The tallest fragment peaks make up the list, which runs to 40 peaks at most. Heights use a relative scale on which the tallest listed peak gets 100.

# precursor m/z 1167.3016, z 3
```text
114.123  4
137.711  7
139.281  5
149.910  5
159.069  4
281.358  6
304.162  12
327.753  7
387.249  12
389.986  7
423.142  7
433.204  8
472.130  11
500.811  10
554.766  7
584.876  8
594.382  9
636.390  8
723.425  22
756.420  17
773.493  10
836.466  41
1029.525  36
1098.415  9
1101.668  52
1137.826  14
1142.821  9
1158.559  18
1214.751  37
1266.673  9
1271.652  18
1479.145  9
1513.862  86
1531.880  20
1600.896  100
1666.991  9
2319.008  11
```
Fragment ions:
mz,ion
304.162,y2 +ER
433.204,y3 +E
756.420,y6 +PIL
1029.525,y9 +GSE
1158.559,y10 +E
1271.652,y11 +I
773.493,b3 +(+229.16)-K(+229.16)AD
387.249,b3^2
500.811,b5^2 +LN
1101.668,b6 +T
1214.751,b7 +I
1531.880,b10 +TES
1513.862,b10-H2O
1600.896,b11-H2O
836.466,b12-H2O^2
Top hit: (+229.16)-K(+229.16)ADLNTITESSAALQNLIEGSEPILEER 90%
Mods: a TMT 6/10/11-plex tag on the N-terminus and a TMT 6/10/11-plex tag on K1 | Molecular formula: C145[13C]8H257N37[15N]2O53 | Error: +0.2 ppm | Intensity explained: 72% | Backbone bonds with an ion: 11 of 27 | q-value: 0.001 | Protein's organism: Homo sapiens | Order taken from the database: K1-D3, L4-N5, T8-S10, S11-L17, G20-E22, P23-L25, E27-R28

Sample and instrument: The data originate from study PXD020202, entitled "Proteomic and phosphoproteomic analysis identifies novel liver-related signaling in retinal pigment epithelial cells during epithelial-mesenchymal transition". The analysed material came from Homo sapiens. Digestion protease: trypsin. The mass spectrometer was Q Exactive. Fragment peaks have been charge-reduced to 1+ wherever their charge could be determined.